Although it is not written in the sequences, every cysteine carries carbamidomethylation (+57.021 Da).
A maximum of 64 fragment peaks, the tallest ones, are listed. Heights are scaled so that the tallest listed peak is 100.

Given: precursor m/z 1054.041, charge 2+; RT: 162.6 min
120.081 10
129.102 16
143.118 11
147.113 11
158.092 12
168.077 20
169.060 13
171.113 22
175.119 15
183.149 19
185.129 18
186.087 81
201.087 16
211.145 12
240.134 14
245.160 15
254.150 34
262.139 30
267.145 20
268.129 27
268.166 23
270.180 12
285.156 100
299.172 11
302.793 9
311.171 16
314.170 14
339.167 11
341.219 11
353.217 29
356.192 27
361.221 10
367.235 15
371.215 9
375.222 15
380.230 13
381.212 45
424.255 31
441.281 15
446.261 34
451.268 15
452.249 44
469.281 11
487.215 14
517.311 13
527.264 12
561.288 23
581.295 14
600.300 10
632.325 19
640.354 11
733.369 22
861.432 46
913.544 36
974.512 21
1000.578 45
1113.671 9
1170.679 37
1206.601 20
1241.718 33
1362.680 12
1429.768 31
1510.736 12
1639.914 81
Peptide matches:
1) QGVLAEFGVTMIGATADAIDK (prob. 99%)
Modified residues: none
Theoretical neutral mass: 2106.0667 Da
Matched intensity: 56%
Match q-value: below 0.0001
Taxon: Proteus mirabilis
Precursor neutral mass: 2106.067 Da
Residues the ladder does not order: Q1-G2, L4-A5, E6-F7, G8-V9, T10-M11, G13-A14
Peak labels: Imm-F 120.081, y1-H2O 129.102, int(IG-CO) 143.118, y1 147.113, a2 158.092, b2-H2O 168.077, b2-NH3 169.060, int(IG) 171.113, int(LA) 185.129, b2 186.087, int(AE) 201.087, y2 262.139, b3-H2O 267.145, b3-NH3 268.129, int(GVL) 270.180, b3 285.156, int(LAE) 314.170, int(GVLA) 341.219, y3 375.222, b4-H2O 380.230, b4-NH3 381.212, a5 441.281, y4 446.261, b5-H2O 451.268, b5-NH3 452.249, b5 469.281, y5 561.288, b6-NH3 581.295, y6 632.325, y7 733.369, y9 861.432, y10 974.512, y12 1206.601, y14 1362.680
Likely interfering peptide: GQIGLPLGMAGISPSLVGVSVR/2 at m/z 1054.60, with y1 175.119, b3 299.172, b4 356.192, y3 361.221, y5 517.311, y9 913.544, y10 1000.578, y12 1170.679, y13 1241.718, y17 1639.914

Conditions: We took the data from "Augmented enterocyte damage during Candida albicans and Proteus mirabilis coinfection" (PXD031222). Organisms in this study: Candida albicans and Proteus mirabilis HI4320. Conditions of this sample: strain: HI4320; medium: KBM cell culture medium; treatment: none (unconditioned medium); time: 5 h. Enzymatic digestion was performed using trypsin. Tandem mass spectra were obtained on Q Exactive HF.